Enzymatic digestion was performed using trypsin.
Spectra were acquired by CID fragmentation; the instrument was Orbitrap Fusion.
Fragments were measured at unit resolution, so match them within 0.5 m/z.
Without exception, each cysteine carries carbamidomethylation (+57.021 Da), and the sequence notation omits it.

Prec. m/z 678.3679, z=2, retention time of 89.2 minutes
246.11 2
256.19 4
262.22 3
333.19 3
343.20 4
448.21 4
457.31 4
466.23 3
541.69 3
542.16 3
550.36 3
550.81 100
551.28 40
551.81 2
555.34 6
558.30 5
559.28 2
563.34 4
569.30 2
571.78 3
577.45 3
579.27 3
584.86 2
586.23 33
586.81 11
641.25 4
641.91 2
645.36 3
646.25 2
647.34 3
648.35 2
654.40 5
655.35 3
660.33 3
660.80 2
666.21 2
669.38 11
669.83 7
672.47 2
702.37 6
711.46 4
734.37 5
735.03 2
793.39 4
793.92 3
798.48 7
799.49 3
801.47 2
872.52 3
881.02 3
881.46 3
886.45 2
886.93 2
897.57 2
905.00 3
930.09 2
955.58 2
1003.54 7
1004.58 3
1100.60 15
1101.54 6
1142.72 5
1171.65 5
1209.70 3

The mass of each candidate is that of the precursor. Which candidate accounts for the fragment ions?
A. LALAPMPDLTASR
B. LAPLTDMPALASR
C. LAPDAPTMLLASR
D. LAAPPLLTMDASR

LAAPPLLTMDASR, labeled D. b and y ions with a match: 5 for A, 4 for B, 6 for C and 12 for D.

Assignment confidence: 98%
Peaks accounted for: 256.19: b3, 262.22: y2, 333.19: y3, 448.21: y4, 550.81: y10(2+), 563.34: b6, 579.27: y5, 586.23: y11(2+), 669.38: precursor-H2O(2+), 793.39: y7, 1003.54: y9, 1004.58: y9 13C, 1100.60: y10, 1101.54: y10 13C, 1171.65: y11